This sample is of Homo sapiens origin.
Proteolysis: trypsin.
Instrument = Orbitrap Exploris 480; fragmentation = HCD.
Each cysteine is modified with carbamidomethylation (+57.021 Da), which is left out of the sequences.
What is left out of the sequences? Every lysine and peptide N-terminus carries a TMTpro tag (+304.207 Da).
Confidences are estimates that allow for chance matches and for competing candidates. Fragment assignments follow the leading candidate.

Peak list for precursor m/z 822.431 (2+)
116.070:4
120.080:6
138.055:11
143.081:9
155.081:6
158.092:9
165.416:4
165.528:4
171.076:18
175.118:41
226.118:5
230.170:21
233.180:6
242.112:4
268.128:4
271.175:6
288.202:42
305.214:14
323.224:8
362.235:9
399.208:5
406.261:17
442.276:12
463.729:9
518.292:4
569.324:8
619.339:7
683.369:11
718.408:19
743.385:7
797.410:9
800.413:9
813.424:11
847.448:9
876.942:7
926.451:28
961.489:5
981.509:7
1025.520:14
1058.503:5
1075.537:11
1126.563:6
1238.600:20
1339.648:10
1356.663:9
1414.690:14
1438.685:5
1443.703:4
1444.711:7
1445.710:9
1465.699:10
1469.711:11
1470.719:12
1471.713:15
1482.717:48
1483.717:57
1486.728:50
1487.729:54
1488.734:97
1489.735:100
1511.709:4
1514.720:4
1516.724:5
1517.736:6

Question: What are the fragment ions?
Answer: {"y1-NH3": 158.092, "y1": 175.118, "y2-NH3": 271.175, "y2": 288.202, "tag ion": 305.214, "b1": 406.261, "y4": 518.292, "b2": 569.324, "y5": 619.339, "b3": 683.369, "y6": 718.408, "b4": 797.410, "parent-H2O++": 813.424, "y7": 847.448, "b5": 926.451, "y8": 961.489, "b6": 1025.520, "y9-NH3": 1058.503, "y9": 1075.537, "b7": 1126.563, "y10": 1238.600, "b9": 1356.663}

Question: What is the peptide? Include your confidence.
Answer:
* TYNNEVTTEIR - 99%

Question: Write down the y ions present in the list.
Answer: y1, y2, y4, y5, y6, y7, y8, y9 and y10.

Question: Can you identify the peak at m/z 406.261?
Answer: The ion observed at m/z 406.261 is b1. It represents the first residue (T), charge 1+.